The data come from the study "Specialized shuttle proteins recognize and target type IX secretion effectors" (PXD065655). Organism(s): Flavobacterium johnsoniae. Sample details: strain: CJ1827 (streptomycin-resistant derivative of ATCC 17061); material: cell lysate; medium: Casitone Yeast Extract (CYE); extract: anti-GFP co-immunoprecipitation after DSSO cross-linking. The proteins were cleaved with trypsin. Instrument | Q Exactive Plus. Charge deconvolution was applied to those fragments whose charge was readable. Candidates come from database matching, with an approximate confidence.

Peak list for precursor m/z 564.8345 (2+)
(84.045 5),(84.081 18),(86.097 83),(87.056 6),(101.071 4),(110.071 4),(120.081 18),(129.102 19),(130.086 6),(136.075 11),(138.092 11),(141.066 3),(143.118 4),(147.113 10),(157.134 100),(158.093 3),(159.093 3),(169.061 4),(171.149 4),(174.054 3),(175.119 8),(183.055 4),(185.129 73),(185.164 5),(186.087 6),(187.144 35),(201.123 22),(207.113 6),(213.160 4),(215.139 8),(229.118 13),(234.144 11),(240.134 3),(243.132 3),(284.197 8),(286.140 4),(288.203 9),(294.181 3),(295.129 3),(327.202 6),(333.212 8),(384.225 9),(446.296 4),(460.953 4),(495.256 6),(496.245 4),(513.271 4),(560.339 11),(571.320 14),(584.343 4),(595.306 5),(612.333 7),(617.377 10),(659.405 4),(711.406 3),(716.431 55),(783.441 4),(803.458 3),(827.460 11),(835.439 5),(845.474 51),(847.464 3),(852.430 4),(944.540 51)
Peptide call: AIVEGVNLVSK (high)
Monoisotopic mass: 1127.6550 Da | Precursor mass error: -0.5 ppm | Cleavages seen: 9 of 10 | Protein match: Large ribosomal subunit protein uL24 (rplX, A5FMY9) | Taxon: Flavobacterium johnsoniae | Neutral mass: 1127.654 Da | Stretches of unproven order: A1-I2
Matched peaks:
(84.045 5) immonium E-H2O,(84.081 18) immonium K-NH3,(86.097 83) immonium L/I,(87.056 6) immonium N,(101.071 4) unknown,(110.071 4) unknown,(120.081 18) unknown,(129.102 19) y_1-H2O,(130.086 6) y_1-NH3,(136.075 11) unknown,(138.092 11) unknown,(141.066 3) unknown,(143.118 4) unknown,(147.113 10) y_1,(157.134 100) a_2,(158.093 3) unknown,(159.093 3) unknown,(169.061 4) unknown,(171.149 4) unknown,(174.054 3) unknown,(175.119 8) unknown,(183.055 4) unknown,(185.129 73) b_2,(185.164 5) int IV-CO,(186.087 6) unknown,(187.144 35) unknown,(201.123 22) int VE-CO,(207.113 6) unknown,(213.160 4) int IV,(215.139 8) unknown,(229.118 13) int VE,(234.144 11) y_2,(240.134 3) unknown,(243.132 3) unknown,(284.197 8) b_3,(286.140 4) int VEG,(288.203 9) unknown,(294.181 3) unknown,(295.129 3) unknown,(327.202 6) int VNL,(333.212 8) y_3,(384.225 9) int GVNL,(446.296 4) y_4,(460.953 4) unknown,(495.256 6) unknown,(496.245 4) unknown,(513.271 4) unknown,(560.339 11) y_5,(571.320 14) unknown,(584.343 4) unknown,(595.306 5) unknown,(612.333 7) unknown,(617.377 10) unknown,(659.405 4) y_6,(711.406 3) unknown,(716.431 55) y_7,(783.441 4) unknown,(803.458 3) unknown,(827.460 11) y_8-H2O,(835.439 5) unknown,(845.474 51) y_8,(847.464 3) unknown,(852.430 4) unknown,(944.540 51) y_9